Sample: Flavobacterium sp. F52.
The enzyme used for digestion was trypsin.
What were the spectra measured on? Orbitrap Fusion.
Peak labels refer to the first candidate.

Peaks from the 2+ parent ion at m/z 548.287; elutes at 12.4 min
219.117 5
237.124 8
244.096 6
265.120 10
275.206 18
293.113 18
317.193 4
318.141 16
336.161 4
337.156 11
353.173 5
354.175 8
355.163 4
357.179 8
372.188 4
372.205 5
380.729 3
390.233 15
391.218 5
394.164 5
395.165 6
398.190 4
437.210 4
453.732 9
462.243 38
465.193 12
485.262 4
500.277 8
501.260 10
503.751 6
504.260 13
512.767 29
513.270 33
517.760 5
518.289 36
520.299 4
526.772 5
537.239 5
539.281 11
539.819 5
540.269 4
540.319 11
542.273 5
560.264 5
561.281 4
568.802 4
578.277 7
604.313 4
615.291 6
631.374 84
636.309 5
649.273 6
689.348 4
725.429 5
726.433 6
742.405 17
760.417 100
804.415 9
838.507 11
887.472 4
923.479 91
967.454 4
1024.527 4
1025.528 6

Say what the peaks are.
275.206	y2 +KK
390.233	y3 +D
518.289	y4 +Q
631.374	y5 +I
760.417	y6 +E
923.479	y7 +Y
462.243	y7^2
1024.527	y8 +T
512.767	y8^2
465.193	b4
578.277	b5 +I
500.277	y4-H2O
501.260	y4-NH3
742.405	y6-H2O
453.732	y7-NH3^2
318.141	b3-H2O
560.264	b5-H2O
539.281	prec-H2O^2
237.124	internal TY-CO
265.120	internal TY
293.113	internal YE
372.188	internal QDK
513.270	y8^2 isotope

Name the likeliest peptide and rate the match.
* ATYEIQDKK [firm]

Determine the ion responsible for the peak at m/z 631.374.
The ion observed at m/z 631.374 is y5. It represents the last 5 residues (IQDKK), charge 1+.

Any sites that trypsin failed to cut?
Total missed: 1 (after K8).

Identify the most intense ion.
The ion observed at m/z 760.417 is y6. It represents the last 6 residues (EIQDKK), charge 1+.

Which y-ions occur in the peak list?
y2, y3, y4, y5, y6, y7 and y8.